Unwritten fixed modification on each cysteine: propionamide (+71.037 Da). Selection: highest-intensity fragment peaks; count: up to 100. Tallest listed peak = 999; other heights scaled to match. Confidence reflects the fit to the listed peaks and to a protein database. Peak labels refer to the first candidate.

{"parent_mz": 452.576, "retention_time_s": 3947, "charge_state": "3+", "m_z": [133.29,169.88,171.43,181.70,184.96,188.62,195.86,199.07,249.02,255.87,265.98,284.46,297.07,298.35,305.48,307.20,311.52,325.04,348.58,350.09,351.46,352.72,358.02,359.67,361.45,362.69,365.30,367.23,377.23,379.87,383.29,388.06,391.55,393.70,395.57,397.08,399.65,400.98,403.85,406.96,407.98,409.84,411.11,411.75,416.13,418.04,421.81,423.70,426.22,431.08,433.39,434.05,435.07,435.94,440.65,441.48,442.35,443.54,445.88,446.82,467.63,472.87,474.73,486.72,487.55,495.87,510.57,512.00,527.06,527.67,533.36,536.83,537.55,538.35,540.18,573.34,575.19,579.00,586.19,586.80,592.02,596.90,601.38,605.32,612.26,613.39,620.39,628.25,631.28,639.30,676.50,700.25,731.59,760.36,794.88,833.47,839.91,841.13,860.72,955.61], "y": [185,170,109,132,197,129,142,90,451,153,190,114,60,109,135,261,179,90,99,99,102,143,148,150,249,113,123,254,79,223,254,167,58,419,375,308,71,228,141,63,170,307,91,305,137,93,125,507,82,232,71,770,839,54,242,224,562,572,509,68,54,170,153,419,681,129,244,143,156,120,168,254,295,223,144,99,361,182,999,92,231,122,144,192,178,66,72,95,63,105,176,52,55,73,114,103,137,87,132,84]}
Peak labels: y3 at 426.22 | y5 at 612.26 | y8++ at 487.55 | y9++ at 536.83 | y10++ at 586.19 | y10+++ at 391.55 | y11+++ at 423.70 | b2 at 184.96 | b4 at 383.29 | y5 isotope at 613.39
Putative IDs:
#1 SPVVLTFDAHNR - almost certain
Formula: C60H94N18O18
Calculated monoisotopic mass: 1354.6993 Da
Intensity explained: 16%
Source protein: Aspartate 1-decarboxylase (panD, A0ABQ0E8E4)
Organism: Desulfovibrio falkowii
Measured neutral mass: 1354.706 Da

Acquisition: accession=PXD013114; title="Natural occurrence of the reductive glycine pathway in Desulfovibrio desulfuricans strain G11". Sampled organism(s): Desulfovibrio falkowii. Tests whether Desulfovibrio desulfuricans strain G11 fixes CO2 through the reductive glycine pathway. Label-free proteomes of cells grown autotrophically (H2/CO2/sulphate) were compared with cells grown heterotrophically with added acetate (acetate/H2/CO2/sulphate), in biological replicates; only two heterotrophic runs are in this set. The sample: strain: G11 (DSM 7057); material: cells; medium: heterotrophic (acetate/H2/CO2/sulphate); time: late exponential phase. Digested with trypsin. MS2 spectra: CID, acquired on LTQ Orbitrap. MS2 resolution: low (0.5 m/z tolerance).